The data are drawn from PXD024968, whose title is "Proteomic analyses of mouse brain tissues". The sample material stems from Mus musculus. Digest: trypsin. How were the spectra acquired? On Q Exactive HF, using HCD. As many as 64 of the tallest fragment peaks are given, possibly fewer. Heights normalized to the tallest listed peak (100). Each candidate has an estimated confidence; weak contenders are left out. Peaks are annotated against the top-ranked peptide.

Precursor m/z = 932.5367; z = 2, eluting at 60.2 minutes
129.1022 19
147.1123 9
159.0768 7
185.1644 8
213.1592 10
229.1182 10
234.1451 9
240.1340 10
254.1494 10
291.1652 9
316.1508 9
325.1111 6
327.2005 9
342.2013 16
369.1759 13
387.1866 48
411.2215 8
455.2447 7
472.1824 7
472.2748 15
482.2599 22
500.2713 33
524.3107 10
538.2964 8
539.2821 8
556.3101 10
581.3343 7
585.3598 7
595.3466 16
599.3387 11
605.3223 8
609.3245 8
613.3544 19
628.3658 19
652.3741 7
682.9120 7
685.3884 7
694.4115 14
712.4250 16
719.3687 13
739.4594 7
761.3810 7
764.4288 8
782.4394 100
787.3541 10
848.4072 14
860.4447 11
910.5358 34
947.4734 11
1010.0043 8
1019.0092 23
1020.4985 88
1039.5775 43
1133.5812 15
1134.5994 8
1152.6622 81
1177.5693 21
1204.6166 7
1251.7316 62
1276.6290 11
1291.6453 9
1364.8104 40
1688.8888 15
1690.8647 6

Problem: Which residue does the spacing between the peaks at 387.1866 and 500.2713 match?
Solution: Here the gap is 113.0847, a match for leucine or isoleucine (L/I) with its residue mass of 113.0841.

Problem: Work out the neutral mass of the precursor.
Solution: Subtract 1.00728 from the m/z and multiply the result by 2: 1863.059 Da.

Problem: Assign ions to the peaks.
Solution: 147.11 -> y1 +K, 628.37 -> y6, 685.39 -> y7 +G, 782.44 -> y8 +P, 910.54 -> y9 +K, 1039.58 -> y10 +E, 1152.66 -> y11 +I, 1251.73 -> y12 +V, 1364.81 -> y13 +L, 682.91 -> y13 2+, 739.46 -> y14 2+ +I, 159.08 -> b2 +AS, 387.19 -> b4 +ID, 500.27 -> b5 +I, 613.35 -> b6 +L, 712.43 -> b7 +V, 129.10 -> y1-H2O, 764.43 -> y8-H2O, 254.15 -> b3-H2O, 369.18 -> b4-H2O, 482.26 -> b5-H2O, 595.35 -> b6-H2O, 694.41 -> b7-H2O, 472.27 -> a5, 585.36 -> a6, 185.16 -> internal LV-CO, 213.16 -> internal LV, 229.12 -> internal ID, 316.15 -> internal SID, 342.20 -> internal IDI

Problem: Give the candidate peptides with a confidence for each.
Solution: ASIDILVIEKPGPPSSIK
Est. probability: 90%

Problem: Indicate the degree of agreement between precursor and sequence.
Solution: The mass error is -6.9 ppm, as the calculated m/z is 932.5431.

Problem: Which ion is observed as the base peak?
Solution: The peak at m/z 782.4394 is y8: the last 8 residues (PGPPSSIK), charge 1+.